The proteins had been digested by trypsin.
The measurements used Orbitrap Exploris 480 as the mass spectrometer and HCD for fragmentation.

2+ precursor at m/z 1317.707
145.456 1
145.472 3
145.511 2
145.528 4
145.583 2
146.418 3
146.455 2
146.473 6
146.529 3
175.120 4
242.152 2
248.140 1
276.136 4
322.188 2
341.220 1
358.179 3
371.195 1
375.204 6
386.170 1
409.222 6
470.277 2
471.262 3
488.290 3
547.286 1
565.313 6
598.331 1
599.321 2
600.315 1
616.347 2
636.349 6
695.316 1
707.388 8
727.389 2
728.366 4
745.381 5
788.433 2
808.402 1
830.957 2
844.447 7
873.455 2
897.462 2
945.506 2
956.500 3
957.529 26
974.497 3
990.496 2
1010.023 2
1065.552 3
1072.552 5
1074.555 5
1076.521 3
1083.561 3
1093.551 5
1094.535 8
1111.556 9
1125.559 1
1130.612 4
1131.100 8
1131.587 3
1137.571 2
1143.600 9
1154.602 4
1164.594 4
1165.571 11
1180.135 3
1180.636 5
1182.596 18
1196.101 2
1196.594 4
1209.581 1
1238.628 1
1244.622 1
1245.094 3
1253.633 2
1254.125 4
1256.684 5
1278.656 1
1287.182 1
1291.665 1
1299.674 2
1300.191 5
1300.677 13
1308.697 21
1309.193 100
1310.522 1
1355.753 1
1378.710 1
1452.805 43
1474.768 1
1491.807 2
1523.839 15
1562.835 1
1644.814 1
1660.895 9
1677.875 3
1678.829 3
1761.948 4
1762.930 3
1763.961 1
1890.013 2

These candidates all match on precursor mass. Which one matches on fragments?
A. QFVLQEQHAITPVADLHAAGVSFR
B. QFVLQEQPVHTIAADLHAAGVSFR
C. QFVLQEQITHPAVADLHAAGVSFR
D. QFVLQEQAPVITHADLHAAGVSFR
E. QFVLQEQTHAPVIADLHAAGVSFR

E, namely QFVLQEQTHAPVIADLHAAGVSFR.

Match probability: 99%
Annotated peaks: y1+ +R (175.120), y2+ +F (322.188), y3+ +S (409.222), y5+ +GV (565.313), y6+ +A (636.349), y7+ +A (707.388), y8+ +H (844.447), y9+ +L (957.529), y10+ +D (1072.552), y11+ +A (1143.600), y12+ +I (1256.684), y13+ +V (1355.753), y14+ +P (1452.805), y15+ +A (1523.839), y16+ +H (1660.895), y16++ (830.957), y17+ +T (1761.948), y18+ +Q (1890.013), y18++ (945.506), y19++ +E (1010.023), y21++ +LQ (1130.612), y22++ +V (1180.135), b2+ +QF (276.136), b3+ +V (375.204), b4+ +L (488.290), b5+ +Q (616.347), b6+ +E (745.381), b7+ +Q (873.455), b8+ +T (974.497), b9+ +H (1111.556), b10+ +A (1182.596), b12+ +PV (1378.710), b13+ +I (1491.807), b14+ +A (1562.835), b15+ +D (1677.875), y20-NH3++ (1065.552), b3-NH3+ (358.179), b4-H2O+ (470.277), b4-NH3+ (471.262), b5-H2O+ (598.331), b5-NH3+ (599.321), b6-H2O+ (727.389), b6-NH3+ (728.366), b8-H2O+ (956.500), b9-H2O+ (1093.551), b9-NH3+ (1094.535), b10-H2O+ (1164.594), b10-NH3+ (1165.571), b13-NH3+ (1474.768), a2+ (248.140), a9+ (1083.561), a10+ (1154.602), precursor-H2O++ (1308.697), precursor-NH3++ (1309.193), int LQ (242.152), int VLQ (341.220), int LQE (371.195), int QEQ (386.170), y22++ isotope (1180.636)